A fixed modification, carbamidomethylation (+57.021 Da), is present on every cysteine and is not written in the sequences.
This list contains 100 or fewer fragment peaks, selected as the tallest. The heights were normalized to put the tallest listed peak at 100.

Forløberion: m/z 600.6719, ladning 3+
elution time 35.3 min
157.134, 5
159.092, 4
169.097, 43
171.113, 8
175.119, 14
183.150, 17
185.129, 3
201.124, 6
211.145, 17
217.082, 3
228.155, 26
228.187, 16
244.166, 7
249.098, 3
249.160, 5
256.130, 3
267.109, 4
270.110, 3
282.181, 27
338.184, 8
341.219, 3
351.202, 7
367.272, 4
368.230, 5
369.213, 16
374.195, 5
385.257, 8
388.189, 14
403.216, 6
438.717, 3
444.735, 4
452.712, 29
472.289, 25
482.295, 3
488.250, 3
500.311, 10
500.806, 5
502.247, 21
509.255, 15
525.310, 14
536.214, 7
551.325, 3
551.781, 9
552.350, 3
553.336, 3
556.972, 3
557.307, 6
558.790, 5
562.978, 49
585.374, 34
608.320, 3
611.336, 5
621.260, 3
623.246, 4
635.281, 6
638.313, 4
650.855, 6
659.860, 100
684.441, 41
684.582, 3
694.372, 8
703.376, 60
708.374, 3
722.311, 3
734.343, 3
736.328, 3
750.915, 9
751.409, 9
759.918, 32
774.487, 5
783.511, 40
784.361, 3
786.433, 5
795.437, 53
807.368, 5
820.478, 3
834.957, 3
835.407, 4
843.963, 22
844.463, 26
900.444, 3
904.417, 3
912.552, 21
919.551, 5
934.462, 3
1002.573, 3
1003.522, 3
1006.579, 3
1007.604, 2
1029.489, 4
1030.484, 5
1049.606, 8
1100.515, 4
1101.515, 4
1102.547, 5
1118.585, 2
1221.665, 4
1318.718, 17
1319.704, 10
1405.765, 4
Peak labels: 175.119 = y(1)+ +R; 385.257 = y(3)+ +PL; 472.289 = y(4)+ +S; 585.374 = y(5)+ +I; 684.441 = y(6)+ +V; 783.511 = y(7)+ +V; 912.552 = y(8)+ +E; 1049.606 = y(9)+ +H; 525.310 = y(9)++; 1221.665 = y(11)+ +GD; 611.336 = y(11)++; 1318.718 = y(12)+ +P; 659.860 = y(12)++; 703.376 = y(13)++ +S; 759.918 = y(14)++ +L; 795.437 = y(15)++ +A; 843.963 = y(16)++ +P; 562.978 = y(16)+++; 211.145 = b(2)+ +IP; 282.181 = b(3)+ +A; 482.295 = b(5)+ +LS; 444.735 = b(9)++; 509.255 = b(10)++ +E; 558.790 = b(11)++ +V; 608.320 = b(12)++ +V; 368.230 = y(3)-NH3+; 650.855 = y(12)-H2O++; 694.372 = y(13)-H2O++; 750.915 = y(14)-H2O++; 786.433 = y(15)-H2O++; 834.957 = y(16)-H2O++; 183.150 = a(2)+; 157.134 = int AL-CO; 169.097 = int PA; 185.129 = int AL; 201.124 = int LS; 249.098 = int HE-H2O; 267.109 = int HE; 270.110 = int PGD; 369.213 = int PALS; 536.214 = int PGDHE; 635.281 = int PGDHEV; 844.463 = y(16)++ iso1
Matches:
- IPALSPGDHEVVISPLR (0.99)
Elemental formula: C81H134N22O24; Monoisotopic mass: 1798.9941 Da; Error: -0.1 ppm; Matched intensity: 70%; Cleavages seen: 14 of 16; Neutral mass: 1798.994 Da

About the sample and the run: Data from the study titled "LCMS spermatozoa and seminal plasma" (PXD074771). The sample is from Equus caballus. Digest: trypsin. MS/MS on Q Exactive HF, fragmentation by HCD.